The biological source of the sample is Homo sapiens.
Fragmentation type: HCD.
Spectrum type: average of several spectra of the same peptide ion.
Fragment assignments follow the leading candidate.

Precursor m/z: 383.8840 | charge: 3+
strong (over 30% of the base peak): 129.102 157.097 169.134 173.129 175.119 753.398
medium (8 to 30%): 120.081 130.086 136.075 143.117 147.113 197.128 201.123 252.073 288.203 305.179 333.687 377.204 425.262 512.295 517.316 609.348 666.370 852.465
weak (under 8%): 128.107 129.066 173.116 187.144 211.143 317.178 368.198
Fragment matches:
- 175.119: y1 +R
- 288.203: y2 +L
- 425.262: y3 +H
- 512.295: y4 +S
- 609.348: y5 +P
- 305.179: y5^2
- 666.370: y6 +G
- 333.687: y6^2
- 753.398: y7 +S
- 377.204: y7^2
- 852.465: y8 +V
- 317.178: y9^3 +P
- 201.123: b2 +TV
- 368.198: y7-H2O^2
- 173.129: a2
- 169.134: int. VP-CO
- 197.128: int. VP
Top hit: TVPVSGPSHLR
Assignment confidence: 99%
Modifications: none | Chemical formula: C50H84N16O15 | Intensity explained: 71% | Backbone bonds with an ion: 9 of 10 | Source protein: Putative hydrolase DDAH2 (DDAH2, O95865) | Organism: Homo sapiens | Residues whose order the peaks leave open: T1-V2